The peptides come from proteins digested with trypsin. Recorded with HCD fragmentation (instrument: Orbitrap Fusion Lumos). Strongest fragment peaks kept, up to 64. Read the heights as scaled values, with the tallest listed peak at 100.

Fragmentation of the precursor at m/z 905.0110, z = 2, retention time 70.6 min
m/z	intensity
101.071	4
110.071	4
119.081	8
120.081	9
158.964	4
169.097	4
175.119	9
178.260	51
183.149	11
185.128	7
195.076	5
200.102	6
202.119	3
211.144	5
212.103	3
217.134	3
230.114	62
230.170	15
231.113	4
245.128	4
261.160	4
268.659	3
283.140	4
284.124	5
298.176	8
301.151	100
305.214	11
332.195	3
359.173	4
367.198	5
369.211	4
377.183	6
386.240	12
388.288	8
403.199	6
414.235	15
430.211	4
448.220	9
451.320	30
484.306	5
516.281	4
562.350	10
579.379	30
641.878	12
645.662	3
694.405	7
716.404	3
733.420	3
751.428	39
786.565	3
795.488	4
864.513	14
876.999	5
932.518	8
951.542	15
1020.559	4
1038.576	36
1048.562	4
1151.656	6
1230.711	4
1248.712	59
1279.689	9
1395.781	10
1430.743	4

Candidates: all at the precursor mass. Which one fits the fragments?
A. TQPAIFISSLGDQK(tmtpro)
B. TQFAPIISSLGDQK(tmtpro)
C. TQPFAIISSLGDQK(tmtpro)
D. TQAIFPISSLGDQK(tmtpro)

Answer: D

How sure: near certain
Annotation:
| m/z | ion |
|---|---|
| 101.071 | imm Q |
| 120.081 | imm F |
| 183.149 | int. PI-CO |
| 185.128 | int. AI |
| 200.102 | int. QA |
| 202.119 | a2 |
| 211.144 | int. PI |
| 212.103 | b2-H2O |
| 217.134 | int. FP-CO |
| 230.114 | b2 |
| 245.128 | int. FP |
| 261.160 | int. IF |
| 283.140 | b3-H2O |
| 284.124 | b3-NH3 |
| 298.176 | int. PIS |
| 301.151 | b3 |
| 305.214 | cleaved tag |
| 332.195 | int. AIF |
| 386.240 | a4 |
| 414.235 | b4 |
| 451.320 | y1 |
| 562.350 | y2-NH3 |
| 579.379 | y2 |
| 694.405 | y3 |
| 733.420 | y4-H2O |
| 751.428 | y4 |
| 864.513 | y5 |
| 951.542 | y6 |
| 1020.559 | y7-H2O |
| 1038.576 | y7 |
| 1151.656 | y8 |
| 1230.711 | y9-H2O |
| 1248.712 | y9 |
| 1395.781 | y10 |